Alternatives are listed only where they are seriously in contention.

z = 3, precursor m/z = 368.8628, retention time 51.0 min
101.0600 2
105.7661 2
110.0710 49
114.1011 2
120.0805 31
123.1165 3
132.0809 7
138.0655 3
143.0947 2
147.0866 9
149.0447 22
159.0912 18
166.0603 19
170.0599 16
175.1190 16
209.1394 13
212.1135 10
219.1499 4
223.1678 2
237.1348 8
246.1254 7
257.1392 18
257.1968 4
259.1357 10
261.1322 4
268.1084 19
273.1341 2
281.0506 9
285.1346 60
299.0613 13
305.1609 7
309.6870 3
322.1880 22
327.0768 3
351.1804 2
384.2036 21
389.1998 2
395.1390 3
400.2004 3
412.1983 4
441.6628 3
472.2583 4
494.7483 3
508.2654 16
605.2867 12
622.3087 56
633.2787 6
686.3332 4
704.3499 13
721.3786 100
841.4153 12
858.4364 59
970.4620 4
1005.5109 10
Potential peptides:
#1 VFHVNWFR 0.99
Chemical formula: C55H73N15O10 | Monoisotopic mass: 1103.5665 Da | Backbone bonds with an ion: 7 of 7 | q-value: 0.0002 | From protein: Phosphoenolpyruvate carboxykinase [GTP], mitochondrial (EOD39_17046, A0A444V4D7)
Peak labels:
101.0600 2 none
105.7661 2 none
110.0710 49 H immonium
114.1011 2 none
120.0805 31 F immonium
123.1165 3 none
132.0809 7 none
138.0655 3 none
143.0947 2 none
147.0866 9 none
149.0447 22 none
159.0912 18 W immonium
166.0603 19 none
170.0599 16 none
175.1190 16 y1
209.1394 13 internal-HV-CO
212.1135 10 none
219.1499 4 a2
223.1678 2 none
237.1348 8 internal-HV
246.1254 7 y3-NH3++
257.1392 18 internal-FH-CO
257.1968 4 none
259.1357 10 none
261.1322 4 none
268.1084 19 none
273.1341 2 none
281.0506 9 none
285.1346 60 internal-FH
299.0613 13 none
305.1609 7 y2-NH3
309.6870 3 none
322.1880 22 y2
327.0768 3 none
351.1804 2 internal-HVN
384.2036 21 b3
389.1998 2 none
395.1390 3 none
400.2004 3 internal-VNW
412.1983 4 none
441.6628 3 none
472.2583 4 none
494.7483 3 y7-NH3++
508.2654 16 y3
605.2867 12 y4-NH3
622.3087 56 y4
633.2787 6 none
686.3332 4 none
704.3499 13 y5-NH3
721.3786 100 y5
841.4153 12 y6-NH3
858.4364 59 y6
970.4620 4 none
1005.5109 10 y7

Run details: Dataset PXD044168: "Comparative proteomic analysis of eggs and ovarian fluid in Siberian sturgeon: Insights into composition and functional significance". Sample source (organism): Acipenser baerii. The proteins had been digested by trypsin. Recorded on Orbitrap Exploris 480.